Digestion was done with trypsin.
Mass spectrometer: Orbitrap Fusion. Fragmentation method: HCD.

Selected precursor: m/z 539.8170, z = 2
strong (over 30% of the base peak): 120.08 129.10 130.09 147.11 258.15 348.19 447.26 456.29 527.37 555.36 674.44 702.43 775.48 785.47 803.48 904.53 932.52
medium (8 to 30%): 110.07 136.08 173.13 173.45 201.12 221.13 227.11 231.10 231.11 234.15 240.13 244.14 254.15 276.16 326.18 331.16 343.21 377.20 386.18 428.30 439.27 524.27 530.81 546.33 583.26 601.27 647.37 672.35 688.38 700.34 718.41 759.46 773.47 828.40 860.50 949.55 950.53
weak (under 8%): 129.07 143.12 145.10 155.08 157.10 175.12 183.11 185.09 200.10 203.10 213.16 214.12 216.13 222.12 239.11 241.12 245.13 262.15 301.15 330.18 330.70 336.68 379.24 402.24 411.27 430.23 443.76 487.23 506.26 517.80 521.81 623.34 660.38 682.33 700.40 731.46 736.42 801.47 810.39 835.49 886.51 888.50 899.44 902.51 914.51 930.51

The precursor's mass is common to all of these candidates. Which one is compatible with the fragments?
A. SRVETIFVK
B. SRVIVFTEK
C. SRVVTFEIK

Which one? B, SRVIVFTEK. Count of matched b and y ions: 6 for A, 15 for B and 6 for C.

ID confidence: secure, 99%
Explained peaks:
- 555.36: b5
- 147.11: y1
- 129.10: y1-18
- 702.43: b6
- 130.09: y1-17
- 258.15: y2-18
- 904.53: a8
- 932.52: b8
- 785.47: b7-18
- 674.44: a6
- 120.08: immonium F
- 803.48: b7
- 456.29: b4
- 775.48: a7
- 527.37: a5
- 276.16: y2
- 227.11: b2-17
- 377.20: y3
- 326.18: b3-17
- 530.81: prec-18^2
- 524.27: y4
- 439.27: b4-17
- 428.30: a4
- 244.14: b2
- 718.41: y6-18
- 343.21: b3
- 231.10: internal TE
- 623.34: y5
- 203.10: internal TE-28
- 914.51: b8-18
- 736.42: y6
- 213.16: internal VI
- 506.26: y4-18
- 835.49: y7
- 402.24: b7^2